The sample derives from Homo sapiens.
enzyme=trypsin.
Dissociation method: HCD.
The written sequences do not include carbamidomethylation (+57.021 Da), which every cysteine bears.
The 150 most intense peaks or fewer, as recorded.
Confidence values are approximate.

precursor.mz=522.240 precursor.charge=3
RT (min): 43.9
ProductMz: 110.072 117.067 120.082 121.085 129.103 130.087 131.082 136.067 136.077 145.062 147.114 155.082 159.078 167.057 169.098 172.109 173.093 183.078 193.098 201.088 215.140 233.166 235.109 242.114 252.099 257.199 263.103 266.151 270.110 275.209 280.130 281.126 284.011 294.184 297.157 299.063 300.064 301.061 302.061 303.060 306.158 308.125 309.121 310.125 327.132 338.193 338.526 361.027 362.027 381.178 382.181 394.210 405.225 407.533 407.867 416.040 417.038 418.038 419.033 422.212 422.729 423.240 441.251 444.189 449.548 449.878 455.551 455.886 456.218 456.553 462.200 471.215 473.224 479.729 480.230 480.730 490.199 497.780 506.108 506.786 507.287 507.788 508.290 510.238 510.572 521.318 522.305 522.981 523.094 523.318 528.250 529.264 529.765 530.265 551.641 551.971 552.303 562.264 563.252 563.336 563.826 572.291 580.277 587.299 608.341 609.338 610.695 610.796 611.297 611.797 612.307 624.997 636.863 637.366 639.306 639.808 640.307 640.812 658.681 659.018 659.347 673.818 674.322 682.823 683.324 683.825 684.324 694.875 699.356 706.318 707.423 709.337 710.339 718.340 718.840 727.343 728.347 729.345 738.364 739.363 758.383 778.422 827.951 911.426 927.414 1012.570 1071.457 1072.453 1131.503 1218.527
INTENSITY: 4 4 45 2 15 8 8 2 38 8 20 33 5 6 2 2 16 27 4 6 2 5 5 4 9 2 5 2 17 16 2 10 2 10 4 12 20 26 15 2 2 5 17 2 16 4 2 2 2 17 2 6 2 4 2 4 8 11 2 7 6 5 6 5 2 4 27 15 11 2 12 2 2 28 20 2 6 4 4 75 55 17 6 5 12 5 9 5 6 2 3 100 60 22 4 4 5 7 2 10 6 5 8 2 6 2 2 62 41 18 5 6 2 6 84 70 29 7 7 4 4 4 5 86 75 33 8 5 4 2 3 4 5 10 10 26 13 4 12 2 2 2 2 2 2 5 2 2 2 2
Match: EASGYVDRDMFFK, fairly confident
Modified residues: none; Elemental formula: C70H101N17O22S; Calculated mass: 1563.7028 Da; Explained intensity: 61%; Backbone bonds with an ion: 11 of 12; Order taken from the database: R8-D9
Peak identities:
117.07,internal SG-CO
120.08,Imm-F
121.09,Imm-F iso1
129.10,y1-H2O
130.09,y1-NH3
131.08,internal AS-CO
136.08,Imm-Y
145.06,internal SG
147.11,y1
159.08,internal AS
173.09,a2
183.08,b2-H2O
201.09,b2
270.11,b3-H2O
294.18,y2
308.13,internal SGY
327.13,b4-H2O
422.21,y6²⁺
423.24,y3-H2O
441.25,y3
455.55,y11³⁺
455.89,y11³⁺ iso1
456.22,y11³⁺ iso2
456.55,y11³⁺ iso3
471.22,y7-NH3²⁺
479.73,y7²⁺
480.23,y7²⁺ iso1
480.73,y7²⁺ iso2
490.20,b5-H2O
529.26,y8²⁺
529.77,y8²⁺ iso1
530.27,y8²⁺ iso2
572.29,y4
610.80,y9²⁺
611.30,y9²⁺ iso1
611.80,y9²⁺ iso2
639.31,y10²⁺
639.81,y10²⁺ iso1
640.31,y10²⁺ iso2
640.81,y10²⁺ iso3
673.82,y11-H2O²⁺
674.32,y11-H2O²⁺ iso1
682.82,y11²⁺
683.32,y11²⁺ iso1
683.83,y11²⁺ iso2
684.32,y11²⁺ iso3
709.34,y12-H2O²⁺
718.34,y12²⁺
718.84,y12²⁺ iso1